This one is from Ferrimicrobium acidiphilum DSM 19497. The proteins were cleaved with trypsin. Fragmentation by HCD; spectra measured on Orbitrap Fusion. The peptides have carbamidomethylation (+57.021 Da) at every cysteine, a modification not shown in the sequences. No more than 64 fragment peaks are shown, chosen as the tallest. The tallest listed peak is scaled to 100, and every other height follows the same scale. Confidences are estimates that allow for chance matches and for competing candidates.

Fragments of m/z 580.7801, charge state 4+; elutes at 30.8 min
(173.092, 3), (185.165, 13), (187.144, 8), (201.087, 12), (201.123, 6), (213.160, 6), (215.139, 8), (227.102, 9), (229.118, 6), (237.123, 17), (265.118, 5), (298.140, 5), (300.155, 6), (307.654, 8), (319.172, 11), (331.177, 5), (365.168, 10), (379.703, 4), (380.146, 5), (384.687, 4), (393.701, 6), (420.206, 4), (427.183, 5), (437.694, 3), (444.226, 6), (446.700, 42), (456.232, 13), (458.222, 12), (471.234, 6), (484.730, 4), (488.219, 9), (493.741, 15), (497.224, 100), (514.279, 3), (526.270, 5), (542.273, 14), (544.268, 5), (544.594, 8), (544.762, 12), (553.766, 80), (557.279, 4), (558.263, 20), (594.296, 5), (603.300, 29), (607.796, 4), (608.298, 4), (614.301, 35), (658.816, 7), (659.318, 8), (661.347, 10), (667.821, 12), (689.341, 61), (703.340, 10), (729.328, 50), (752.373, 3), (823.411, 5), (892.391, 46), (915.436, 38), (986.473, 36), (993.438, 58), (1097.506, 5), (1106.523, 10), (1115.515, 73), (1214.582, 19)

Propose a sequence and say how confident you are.
YGLHAFPEAEVITYDGTHGSR, 99%

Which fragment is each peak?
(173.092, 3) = internal EA-CO, (185.165, 13) = internal VI-CO, (187.144, 8) = internal IT-CO, (201.087, 12) = internal EA, (201.123, 6) = internal EV-CO, (213.160, 6) = internal VI, (215.139, 8) = internal IT, (227.102, 9) = internal PE, (229.118, 6) = internal EV, (237.123, 17) = internal TY-CO, (265.118, 5) = internal TY, (298.140, 5) = internal PEA, (300.155, 6) = internal AEV, (307.654, 8) = y6^2, (319.172, 11) = y3, (331.177, 5) = ?, (365.168, 10) = y7^2, (379.703, 4) = ?, (380.146, 5) = internal TYD, (384.687, 4) = ?, (393.701, 6) = b7^2, (420.206, 4) = ?, (427.183, 5) = internal PEAE, (437.694, 3) = y8-H2O^2, (444.226, 6) = ?, (446.700, 42) = y8^2, (456.232, 13) = y4, (458.222, 12) = b8^2, (471.234, 6) = b4, (484.730, 4) = b9-H2O^2, (488.219, 9) = y9-H2O^2, (493.741, 15) = b9^2, (497.224, 100) = y9^2, (514.279, 3) = a5, (526.270, 5) = ?, (542.273, 14) = b5, (544.268, 5) = ?, (544.594, 8) = y15^3, (544.762, 12) = y10-H2O^2, (553.766, 80) = y10^2, (557.279, 4) = y5, (558.263, 20) = b10^2, (594.296, 5) = y11-H2O^2, (603.300, 29) = y11^2, (607.796, 4) = b11^2, (608.298, 4) = b11^2+i, (614.301, 35) = y6, (658.816, 7) = y12-H2O^2, (659.318, 8) = y12-H2O^2+i, (661.347, 10) = a6, (667.821, 12) = y12^2, (689.341, 61) = b6, (703.340, 10) = y13^2, (729.328, 50) = y7, (752.373, 3) = ?, (823.411, 5) = ?, (892.391, 46) = y8, (915.436, 38) = b8, (986.473, 36) = b9, (993.438, 58) = y9, (1097.506, 5) = b10-H2O, (1106.523, 10) = y10, (1115.515, 73) = b10, (1214.582, 19) = b11

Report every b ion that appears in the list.
b4, b5, b6, b7, b8, b9, b10 and b11.

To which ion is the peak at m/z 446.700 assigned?
The ion y8^2 gives the peak at m/z 446.700; it corresponds to the last 8 residues (YDGTHGSR), charge 2+.

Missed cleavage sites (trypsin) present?
The peptide contains none.